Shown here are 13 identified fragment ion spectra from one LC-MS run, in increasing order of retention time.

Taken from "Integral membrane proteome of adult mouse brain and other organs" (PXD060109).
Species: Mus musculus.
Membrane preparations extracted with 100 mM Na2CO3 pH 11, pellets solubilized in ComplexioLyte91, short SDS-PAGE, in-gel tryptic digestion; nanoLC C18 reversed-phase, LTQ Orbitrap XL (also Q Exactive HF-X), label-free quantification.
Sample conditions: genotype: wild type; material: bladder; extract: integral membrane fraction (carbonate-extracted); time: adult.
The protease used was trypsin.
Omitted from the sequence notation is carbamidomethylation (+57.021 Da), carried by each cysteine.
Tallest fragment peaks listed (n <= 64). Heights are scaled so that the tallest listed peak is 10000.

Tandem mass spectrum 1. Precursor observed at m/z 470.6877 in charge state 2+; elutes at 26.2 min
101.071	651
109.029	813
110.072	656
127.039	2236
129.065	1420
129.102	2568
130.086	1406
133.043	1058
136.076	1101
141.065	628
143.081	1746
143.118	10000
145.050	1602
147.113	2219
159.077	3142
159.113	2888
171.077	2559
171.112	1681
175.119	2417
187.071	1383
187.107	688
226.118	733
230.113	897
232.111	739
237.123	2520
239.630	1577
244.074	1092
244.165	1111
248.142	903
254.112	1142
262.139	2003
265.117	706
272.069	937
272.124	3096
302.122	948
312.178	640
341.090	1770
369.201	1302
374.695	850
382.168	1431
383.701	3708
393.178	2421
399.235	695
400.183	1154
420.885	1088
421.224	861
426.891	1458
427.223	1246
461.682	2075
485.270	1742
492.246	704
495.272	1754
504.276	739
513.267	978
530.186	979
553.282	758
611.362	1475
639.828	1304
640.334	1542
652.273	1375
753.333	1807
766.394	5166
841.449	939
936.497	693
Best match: QCCVMDK
P(correct): 90%
Molecular formula: C35H61N11O13S3 | Calculated mass: 939.3612 Da | Taxon: Mus musculus | Order not fixed by the main ion series: Q1-C2
Marked peaks: 129.10 -> y1-H2O; 393.18 -> y3; 147.11 -> y1; 461.68 -> prec-H2O++; 262.14 -> y2; 130.09 -> y1-NH3; 652.27 -> y5; 133.04 -> imm. C(cam); 530.19 -> b4-H2O; 272.07 -> b2-NH3; 492.25 -> y4; 101.07 -> a1

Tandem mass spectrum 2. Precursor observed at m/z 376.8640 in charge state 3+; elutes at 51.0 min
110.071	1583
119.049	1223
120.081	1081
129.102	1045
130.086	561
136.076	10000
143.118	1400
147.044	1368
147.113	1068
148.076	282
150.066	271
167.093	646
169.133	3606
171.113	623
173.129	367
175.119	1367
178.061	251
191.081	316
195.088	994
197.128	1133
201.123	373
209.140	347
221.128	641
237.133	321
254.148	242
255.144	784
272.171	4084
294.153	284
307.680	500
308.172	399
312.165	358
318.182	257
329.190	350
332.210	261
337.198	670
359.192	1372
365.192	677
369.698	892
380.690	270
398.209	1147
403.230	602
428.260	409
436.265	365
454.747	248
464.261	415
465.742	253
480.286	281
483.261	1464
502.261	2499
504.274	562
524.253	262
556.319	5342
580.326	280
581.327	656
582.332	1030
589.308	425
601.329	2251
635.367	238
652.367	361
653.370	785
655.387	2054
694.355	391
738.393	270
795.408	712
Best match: YGLGHVTEPR
P(correct): 99%
Molecular formula: C50H77N15O15 | Calculated mass: 1127.5724 Da | Taxon: Mus musculus | Order not fixed by the main ion series: T7-E8
Marked peaks: 136.08 -> imm. Y; 272.17 -> y2; 502.26 -> y4; 601.33 -> y5; 110.07 -> imm. H; 483.26 -> y9++; 143.12 -> int GL-CO; 175.12 -> y1; 398.21 -> y7++; 195.09 -> int GH; 369.70 -> y6++; 255.14 -> y2-NH3; 795.41 -> y7; 365.19 -> int GLGH; 167.09 -> int GH-CO; 171.11 -> int GL; 308.17 -> int LGH; 201.12 -> int VT; 173.13 -> int VT-CO; 209.14 -> int HV-CO; 237.13 -> int HV; 294.15 -> int GHV; 738.39 -> y6; 454.75 -> y8++

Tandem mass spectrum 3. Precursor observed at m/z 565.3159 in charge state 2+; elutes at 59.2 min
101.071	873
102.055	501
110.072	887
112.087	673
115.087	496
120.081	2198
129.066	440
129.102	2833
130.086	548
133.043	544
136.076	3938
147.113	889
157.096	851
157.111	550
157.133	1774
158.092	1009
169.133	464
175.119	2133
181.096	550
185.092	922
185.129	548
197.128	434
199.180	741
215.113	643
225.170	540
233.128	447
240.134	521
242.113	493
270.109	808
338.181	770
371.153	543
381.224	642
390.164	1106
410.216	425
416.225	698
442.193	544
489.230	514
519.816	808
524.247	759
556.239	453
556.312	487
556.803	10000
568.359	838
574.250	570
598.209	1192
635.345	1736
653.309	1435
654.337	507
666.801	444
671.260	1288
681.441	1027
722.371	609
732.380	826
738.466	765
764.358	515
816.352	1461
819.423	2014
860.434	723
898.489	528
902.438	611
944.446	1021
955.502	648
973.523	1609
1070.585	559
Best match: RLQGLLGCGR
P(correct): 99%
Molecular formula: C46H84N18O13S | Calculated mass: 1128.6186 Da | Order not fixed by the main ion series: none
Marked peaks: 556.80 -> prec-NH3++; 175.12 -> y1; 973.52 -> y9; 681.44 -> b6; 158.09 -> y1-NH3; 101.07 -> imm. Q; 568.36 -> b5; 732.38 -> y7; 338.18 -> y6++; 738.47 -> b7; 860.43 -> y8; 112.09 -> imm. R-NH3; 955.50 -> b9; 215.11 -> y2-NH3; 381.22 -> b3-NH3; 133.04 -> imm. C(cam); 898.49 -> b8; 556.31 -> prec-H2O++

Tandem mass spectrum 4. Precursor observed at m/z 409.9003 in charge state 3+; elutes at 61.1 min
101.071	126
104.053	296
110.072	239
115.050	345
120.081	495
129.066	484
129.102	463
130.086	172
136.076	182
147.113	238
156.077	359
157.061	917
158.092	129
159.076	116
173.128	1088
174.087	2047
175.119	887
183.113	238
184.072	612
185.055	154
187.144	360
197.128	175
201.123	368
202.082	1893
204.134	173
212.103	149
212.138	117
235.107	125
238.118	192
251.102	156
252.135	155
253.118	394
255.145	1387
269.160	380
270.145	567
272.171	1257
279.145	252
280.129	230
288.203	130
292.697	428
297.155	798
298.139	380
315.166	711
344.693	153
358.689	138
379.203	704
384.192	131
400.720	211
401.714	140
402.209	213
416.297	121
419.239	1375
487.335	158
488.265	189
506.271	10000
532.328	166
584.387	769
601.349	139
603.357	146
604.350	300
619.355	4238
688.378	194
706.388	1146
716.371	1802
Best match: MPNSTIPALKR
P(correct): 90%
Molecular formula: C53H94N16O15S | Calculated mass: 1226.6805 Da | Taxon: Mus musculus | Order not fixed by the main ion series: M1-I6, L9-K10
Marked peaks: 175.12 -> y1; 584.39 -> y5; 292.70 -> y5++; 104.05 -> imm. M; 487.34 -> y4; 158.09 -> y1-NH3; 416.30 -> y3
Probably mixed in: NSISFPR (2+), giving 202.08 -> b2; 272.17 -> y2; 315.17 -> b3; 419.24 -> y3; 506.27 -> y4; 619.36 -> y5; 706.39 -> y6

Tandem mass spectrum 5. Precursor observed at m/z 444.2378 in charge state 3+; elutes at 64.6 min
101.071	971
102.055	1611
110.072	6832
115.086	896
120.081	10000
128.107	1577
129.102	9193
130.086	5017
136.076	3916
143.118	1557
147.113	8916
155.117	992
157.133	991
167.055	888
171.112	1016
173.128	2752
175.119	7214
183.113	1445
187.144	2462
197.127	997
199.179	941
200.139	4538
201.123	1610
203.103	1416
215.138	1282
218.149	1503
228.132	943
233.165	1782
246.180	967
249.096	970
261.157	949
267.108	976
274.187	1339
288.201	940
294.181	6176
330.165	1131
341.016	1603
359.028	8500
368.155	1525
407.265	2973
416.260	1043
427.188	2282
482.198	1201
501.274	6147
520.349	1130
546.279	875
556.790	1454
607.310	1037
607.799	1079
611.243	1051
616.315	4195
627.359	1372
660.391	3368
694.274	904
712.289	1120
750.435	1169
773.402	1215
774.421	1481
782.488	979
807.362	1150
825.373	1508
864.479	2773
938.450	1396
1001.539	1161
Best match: VTEHNETILFK
P(correct): 99%
Molecular formula: C60H95N15O19 | Calculated mass: 1329.6929 Da | Taxon: Mus musculus | Order not fixed by the main ion series: E6-T7
Marked peaks: 120.08 -> imm. F; 129.10 -> y1-H2O; 147.11 -> y1; 110.07 -> imm. H; 294.18 -> y2; 501.27 -> y8++; 130.09 -> y1-NH3; 616.32 -> y10++; 407.27 -> y3; 864.48 -> y7; 173.13 -> a2; 187.14 -> int TI-CO; 233.17 -> int LF-CO; 102.06 -> imm. E; 201.12 -> b2; 368.16 -> int TEH; 556.79 -> y9-H2O++; 183.11 -> b2-H2O; 215.14 -> int TI; 482.20 -> int TEHN; 750.44 -> y6; 1001.54 -> y8; 330.17 -> b3; 520.35 -> y4; 607.80 -> y10-NH3++; 607.31 -> y10-H2O++; 197.13 -> int TI-H2O; 267.11 -> int EH; 249.10 -> int EH-H2O; 261.16 -> int LF

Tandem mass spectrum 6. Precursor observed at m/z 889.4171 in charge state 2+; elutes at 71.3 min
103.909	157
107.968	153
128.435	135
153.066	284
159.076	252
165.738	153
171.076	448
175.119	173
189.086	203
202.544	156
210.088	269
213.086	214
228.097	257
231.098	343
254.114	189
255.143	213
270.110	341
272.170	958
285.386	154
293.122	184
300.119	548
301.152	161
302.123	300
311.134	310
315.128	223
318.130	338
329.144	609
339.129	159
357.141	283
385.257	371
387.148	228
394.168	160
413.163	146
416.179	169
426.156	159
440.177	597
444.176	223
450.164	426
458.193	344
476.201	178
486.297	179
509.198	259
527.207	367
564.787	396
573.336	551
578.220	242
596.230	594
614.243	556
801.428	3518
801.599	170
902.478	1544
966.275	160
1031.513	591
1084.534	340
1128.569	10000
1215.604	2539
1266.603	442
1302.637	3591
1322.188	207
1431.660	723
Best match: GTSTESSPETPMSTLPR
P(correct): 99%
Molecular formula: C72H120N20O30S | Calculated mass: 1776.8200 Da | Taxon: Mus musculus | Order not fixed by the main ion series: G1-T2, S3-T4, P11-M12
Marked peaks: 1128.57 -> y10; 1302.64 -> y12; 801.43 -> y7; 1215.60 -> y11; 902.48 -> y8; 272.17 -> y2; 1431.66 -> y13; 329.14 -> b4-H2O; 1031.51 -> y9; 573.34 -> y5; 300.12 -> int STE-H2O; 171.08 -> int TS-H2O; 564.79 -> y10++; 385.26 -> y3; 458.19 -> b5-H2O; 231.10 -> int TE; 318.13 -> int STE; 228.10 -> b3-H2O; 159.08 -> b2; 213.09 -> int TE-H2O; 255.14 -> y2-NH3; 189.09 -> int TS; 486.30 -> y4; 476.20 -> b5; 175.12 -> y1

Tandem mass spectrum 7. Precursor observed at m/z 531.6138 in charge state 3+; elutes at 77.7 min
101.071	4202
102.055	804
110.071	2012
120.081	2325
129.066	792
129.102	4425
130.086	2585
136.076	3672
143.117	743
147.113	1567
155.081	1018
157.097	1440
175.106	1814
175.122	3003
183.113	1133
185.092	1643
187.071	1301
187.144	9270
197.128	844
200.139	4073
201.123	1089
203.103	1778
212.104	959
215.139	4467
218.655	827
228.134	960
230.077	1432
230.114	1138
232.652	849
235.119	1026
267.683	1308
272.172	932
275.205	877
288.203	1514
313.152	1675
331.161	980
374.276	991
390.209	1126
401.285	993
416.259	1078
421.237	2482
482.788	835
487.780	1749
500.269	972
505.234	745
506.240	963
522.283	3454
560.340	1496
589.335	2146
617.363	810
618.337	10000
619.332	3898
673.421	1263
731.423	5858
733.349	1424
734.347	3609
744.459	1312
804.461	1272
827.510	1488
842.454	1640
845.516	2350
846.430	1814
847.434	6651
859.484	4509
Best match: NLDNYQTALADVKK
P(correct): 99%
Molecular formula: C69H113N19O24 | Calculated mass: 1591.8206 Da | Taxon: Mus musculus | Order not fixed by the main ion series: N1-L2, D3-Q6, A10-D11
Marked peaks: 129.10 -> y1-H2O; 101.07 -> imm. Q; 200.14 -> a2; 136.08 -> imm. Y; 130.09 -> y1-NH3; 845.52 -> y8; 147.11 -> y1; 560.34 -> y5; 744.46 -> y7; 673.42 -> y6; 374.28 -> y3; 228.13 -> b2; 275.21 -> y2

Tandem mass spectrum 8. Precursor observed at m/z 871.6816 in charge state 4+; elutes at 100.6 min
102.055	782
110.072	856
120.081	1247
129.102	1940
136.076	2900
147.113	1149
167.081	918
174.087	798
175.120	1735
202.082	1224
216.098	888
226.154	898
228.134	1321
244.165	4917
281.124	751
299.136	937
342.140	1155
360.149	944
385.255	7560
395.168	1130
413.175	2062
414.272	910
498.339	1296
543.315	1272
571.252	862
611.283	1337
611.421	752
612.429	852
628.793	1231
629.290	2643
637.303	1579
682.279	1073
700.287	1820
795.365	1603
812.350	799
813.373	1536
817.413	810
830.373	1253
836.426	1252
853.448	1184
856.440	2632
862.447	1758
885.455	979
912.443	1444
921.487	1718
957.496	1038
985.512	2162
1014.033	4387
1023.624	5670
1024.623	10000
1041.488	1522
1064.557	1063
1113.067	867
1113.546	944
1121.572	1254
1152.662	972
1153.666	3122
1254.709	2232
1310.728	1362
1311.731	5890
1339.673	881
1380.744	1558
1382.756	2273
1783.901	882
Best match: NSPPPSSYPSVENTGGAVAGPHPGGSLLPTDEGLPK
P(correct): 90%
Molecular formula: C152H235N41O53 | Calculated mass: 3482.6954 Da | Taxon: Mus musculus | Order not fixed by the main ion series: N1-S2, P4-Y8, P9-E12, G16-A17, V18-A19, G20-H22, P23-L28, P29-D31, G33-L34
Marked peaks: 244.17 -> y2; 1014.03 -> y22++; 136.08 -> imm. Y; 629.29 -> int PPPSSY; 856.44 -> y8; 985.51 -> y21++; 129.10 -> y1-H2O; 921.49 -> y19++; 1380.74 -> y14; 228.13 -> int GAV; 543.32 -> y5; 1121.57 -> y24++; 830.37 -> b8; 836.43 -> y17++; 202.08 -> b2; 147.11 -> y1; 1064.56 -> y23++; 885.46 -> y28+++; 299.14 -> b3; 414.27 -> y4; 226.15 -> y2-H2O; 216.10 -> int TGG; 1113.07 -> y24-NH3++; 110.07 -> imm. H; 812.35 -> b8-H2O; 174.09 -> a2; 102.06 -> imm. E; 281.12 -> b3-H2O

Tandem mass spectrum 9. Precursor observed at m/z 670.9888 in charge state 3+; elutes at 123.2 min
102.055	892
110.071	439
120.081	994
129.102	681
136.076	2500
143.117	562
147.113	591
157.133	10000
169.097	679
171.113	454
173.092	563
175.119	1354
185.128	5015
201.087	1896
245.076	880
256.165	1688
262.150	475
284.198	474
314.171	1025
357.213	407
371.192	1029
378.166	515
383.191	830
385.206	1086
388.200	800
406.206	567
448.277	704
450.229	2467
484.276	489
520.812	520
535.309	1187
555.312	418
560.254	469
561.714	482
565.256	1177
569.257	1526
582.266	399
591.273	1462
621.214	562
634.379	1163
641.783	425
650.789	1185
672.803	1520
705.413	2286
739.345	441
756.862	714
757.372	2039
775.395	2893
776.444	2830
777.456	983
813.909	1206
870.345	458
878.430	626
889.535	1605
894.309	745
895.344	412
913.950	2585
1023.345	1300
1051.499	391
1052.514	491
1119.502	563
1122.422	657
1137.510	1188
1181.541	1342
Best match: M(ox)ESEQSADEVLAAVSTSLK
P(correct): 99%
Molecular formula: C82H139N21O35S | Calculated mass: 2009.9463 Da | Taxon: Mus musculus | Order not fixed by the main ion series: M1-Q5, S6-D8, T16-L18
Marked peaks: 776.44 -> y8; 705.41 -> y7; 889.54 -> y9; 1023.35 -> b9; 535.31 -> y5; 634.38 -> y6; 102.06 -> imm. E; 894.31 -> b8; 448.28 -> y4; 129.10 -> y1-H2O; 1122.42 -> b10; 147.11 -> y1; 621.21 -> b5

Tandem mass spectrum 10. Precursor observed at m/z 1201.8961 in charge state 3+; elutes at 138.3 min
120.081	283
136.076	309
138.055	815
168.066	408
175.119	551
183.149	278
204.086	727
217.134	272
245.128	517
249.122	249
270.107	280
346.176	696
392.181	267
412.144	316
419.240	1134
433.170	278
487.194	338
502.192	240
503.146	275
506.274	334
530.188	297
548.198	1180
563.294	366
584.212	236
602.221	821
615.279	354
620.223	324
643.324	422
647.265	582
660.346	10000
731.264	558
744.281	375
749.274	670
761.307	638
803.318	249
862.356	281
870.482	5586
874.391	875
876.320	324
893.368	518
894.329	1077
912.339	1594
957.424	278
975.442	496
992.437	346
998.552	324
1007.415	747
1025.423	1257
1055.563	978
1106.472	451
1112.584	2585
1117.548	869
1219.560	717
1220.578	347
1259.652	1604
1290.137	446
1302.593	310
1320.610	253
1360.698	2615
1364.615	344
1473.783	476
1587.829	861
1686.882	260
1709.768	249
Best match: DGSCTVEYIPFTPGDYDVNITFGGQPIPGSPFR
P(correct): 99%
Molecular formula: C163H235N39O52S | Calculated mass: 3602.6664 Da | Taxon: Mus musculus | Order not fixed by the main ion series: D1-E7, P10-T12, P13-D17, G24-Q25, P26-I27, P31-F32
Marked peaks: 660.35 -> y6; 870.48 -> y8; 1360.70 -> y13; 1112.58 -> y11; 1259.65 -> y12; 912.34 -> b8; 1025.42 -> b9; 548.20 -> int PGDYD; 419.24 -> y3; 894.33 -> b8-H2O; 1055.56 -> y10; 1117.55 -> y21++; 1587.83 -> y15; 602.22 -> b6-H2O; 1007.42 -> b9-H2O; 346.18 -> int PFT; 749.27 -> b7; 647.27 -> int PGDYDV; 731.26 -> b7-H2O; 175.12 -> y1; 245.13 -> y4-NH3++; 1473.78 -> y14; 1290.14 -> y24++; 643.32 -> y6-NH3; 563.29 -> y5; 615.28 -> int PFTPGD; 506.27 -> y4; 136.08 -> imm. Y; 120.08 -> imm. F; 270.11 -> int PGD; 433.17 -> int PGDY; 392.18 -> int VEY; 1686.88 -> y16; 249.12 -> int FT

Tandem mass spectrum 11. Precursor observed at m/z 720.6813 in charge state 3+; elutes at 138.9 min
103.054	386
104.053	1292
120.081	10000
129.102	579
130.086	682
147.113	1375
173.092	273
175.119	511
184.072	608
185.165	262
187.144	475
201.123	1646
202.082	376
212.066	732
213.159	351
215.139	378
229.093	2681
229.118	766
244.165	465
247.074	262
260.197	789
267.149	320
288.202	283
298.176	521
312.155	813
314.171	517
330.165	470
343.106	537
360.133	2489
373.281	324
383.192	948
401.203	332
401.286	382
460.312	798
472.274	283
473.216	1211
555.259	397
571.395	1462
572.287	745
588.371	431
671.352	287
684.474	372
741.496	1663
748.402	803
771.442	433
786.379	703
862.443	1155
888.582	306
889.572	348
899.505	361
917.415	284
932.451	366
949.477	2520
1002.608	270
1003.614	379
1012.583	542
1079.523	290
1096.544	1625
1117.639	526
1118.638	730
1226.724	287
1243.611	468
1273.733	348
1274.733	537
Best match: NNMIVVDMFFSNCQSLLK
P(correct): 99%
Molecular formula: C94H150N24O28S3 | Calculated mass: 2159.0214 Da | Taxon: Mus musculus | Order not fixed by the main ion series: none
Marked peaks: 120.08 -> imm. F; 229.09 -> b2; 949.48 -> y8; 360.13 -> b3; 201.12 -> int SL; 1096.54 -> y9; 147.11 -> y1; 104.05 -> imm. M; 473.22 -> b4; 862.44 -> y7; 748.40 -> y6; 460.31 -> y4; 260.20 -> y2; 572.29 -> b5; 212.07 -> b2-NH3; 786.38 -> b7; 130.09 -> y1-NH3; 184.07 -> int SN-H2O; 129.10 -> y1-H2O; 343.11 -> b3-NH3; 314.17 -> int VVD; 187.14 -> y3++; 1243.61 -> y10; 588.37 -> y5; 555.26 -> b5-NH3; 202.08 -> int SN; 932.45 -> y8-NH3; 213.16 -> int IV; 373.28 -> y3; 1079.52 -> y9-NH3; 671.35 -> b6; 917.42 -> b8; 247.07 -> int DM; 185.17 -> int IV-CO
Probably mixed in: DLTAVSNNAGVDNFGLGLLLR (3+), giving 175.12 -> y1; 229.12 -> b2; 288.20 -> y2; 330.17 -> b3; 401.20 -> b4; 401.29 -> y3; 571.40 -> y5; 684.47 -> y6; 741.50 -> y7; 1002.61 -> y9; 1117.64 -> y10

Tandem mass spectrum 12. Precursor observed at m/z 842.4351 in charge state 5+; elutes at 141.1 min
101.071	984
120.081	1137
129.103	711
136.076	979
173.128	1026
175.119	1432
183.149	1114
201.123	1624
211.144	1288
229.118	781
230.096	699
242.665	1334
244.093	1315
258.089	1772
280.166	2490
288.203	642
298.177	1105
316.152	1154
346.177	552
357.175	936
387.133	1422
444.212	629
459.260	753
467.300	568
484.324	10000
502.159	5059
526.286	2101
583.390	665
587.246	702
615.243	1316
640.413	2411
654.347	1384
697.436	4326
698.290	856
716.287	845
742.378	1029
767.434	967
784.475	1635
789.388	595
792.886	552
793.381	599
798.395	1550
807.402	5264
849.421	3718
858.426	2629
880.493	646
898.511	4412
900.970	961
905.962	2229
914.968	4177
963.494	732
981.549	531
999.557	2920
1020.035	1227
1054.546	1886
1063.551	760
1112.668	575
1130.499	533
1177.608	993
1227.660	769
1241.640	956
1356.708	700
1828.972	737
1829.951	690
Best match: IPTFPQLLTDGHYMTLPLSLDQLPCEDLTGGSGGVPVLR
P(correct): 99%
Molecular formula: C188H299N47O58S2 | Calculated mass: 4207.1334 Da | Taxon: Mus musculus | Order not fixed by the main ion series: I1-P2, T3-F4, P5-Y13, M14-T15, L20-D21, P24-C25, D27-L28, G30-S32, P36-V37
Marked peaks: 484.32 -> y4; 807.40 -> y16++; 502.16 -> int PCED; 898.51 -> y10; 697.44 -> y7; 914.97 -> b16++; 849.42 -> b15-H2O++; 999.56 -> y11; 858.43 -> b15++; 280.17 -> int PLS-H2O; 640.41 -> y6; 905.96 -> b16-H2O++; 526.29 -> int PLSLD; 1054.55 -> b19-H2O++; 258.09 -> int PC; 201.12 -> int LS; 798.40 -> y16-H2O++; 175.12 -> y1; 387.13 -> int PCE; 654.35 -> int PLSLDQ; 242.67 -> y4++; 615.24 -> int PCEDL; 244.09 -> int DQ; 211.14 -> b2; 1020.04 -> b18++; 316.15 -> int SLD; 120.08 -> imm. F; 183.15 -> a2; 298.18 -> int PLS; 742.38 -> b13++; 173.13 -> int LS-CO; 1177.61 -> b21++; 101.07 -> imm. Q; 136.08 -> imm. Y; 767.43 -> y8-NH3; 1241.64 -> b22++; 357.18 -> int LDQ; 716.29 -> int PCEDLT; 229.12 -> int LD; 1227.66 -> y13; 1063.55 -> b19++; 459.26 -> b4; 963.49 -> b17++; 1356.71 -> y14; 230.10 -> int PC-CO; 583.39 -> y5; 880.49 -> y10-H2O; 288.20 -> y2; 444.21 -> int SLDQ; 467.30 -> y4-NH3; 346.18 -> int PTF; 981.55 -> y11-H2O

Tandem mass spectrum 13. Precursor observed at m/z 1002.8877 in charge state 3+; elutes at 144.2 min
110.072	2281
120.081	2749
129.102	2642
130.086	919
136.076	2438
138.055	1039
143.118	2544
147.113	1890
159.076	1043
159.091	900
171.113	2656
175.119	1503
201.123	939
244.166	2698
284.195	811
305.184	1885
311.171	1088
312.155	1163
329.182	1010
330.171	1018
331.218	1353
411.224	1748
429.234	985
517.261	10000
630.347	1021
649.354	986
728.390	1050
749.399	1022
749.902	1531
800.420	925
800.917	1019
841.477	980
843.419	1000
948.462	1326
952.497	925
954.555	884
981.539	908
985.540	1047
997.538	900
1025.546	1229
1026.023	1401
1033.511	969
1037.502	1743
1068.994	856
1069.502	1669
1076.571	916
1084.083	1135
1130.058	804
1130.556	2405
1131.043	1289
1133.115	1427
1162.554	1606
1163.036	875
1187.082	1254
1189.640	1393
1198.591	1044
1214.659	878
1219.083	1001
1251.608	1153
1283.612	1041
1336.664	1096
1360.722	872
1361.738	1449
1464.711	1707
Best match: AVISNKDILATNGVIHFIDELLIPDSAK
P(correct): 90%
Molecular formula: C136H224N34O42 | Calculated mass: 3005.6437 Da | Taxon: Mus musculus | Order not fixed by the main ion series: A1-V2, S4-D7, A10-G13, V14-I15, F17-D19, E20-L22, P24-D25, S26-A27
Marked peaks: 517.26 -> y5; 120.08 -> imm. F; 171.11 -> b2; 129.10 -> y1-H2O; 143.12 -> a2; 110.07 -> imm. H; 147.11 -> y1; 305.18 -> y3; 749.90 -> y13++ 13C; 1361.74 -> y12 13C; 728.39 -> b7; 985.54 -> y9; 749.40 -> y13++; 630.35 -> y6; 649.35 -> b13++; 841.48 -> b8; 201.12 -> y2-NH3; 130.09 -> y1-NH3; 954.56 -> b9; 1360.72 -> y12; 284.20 -> b3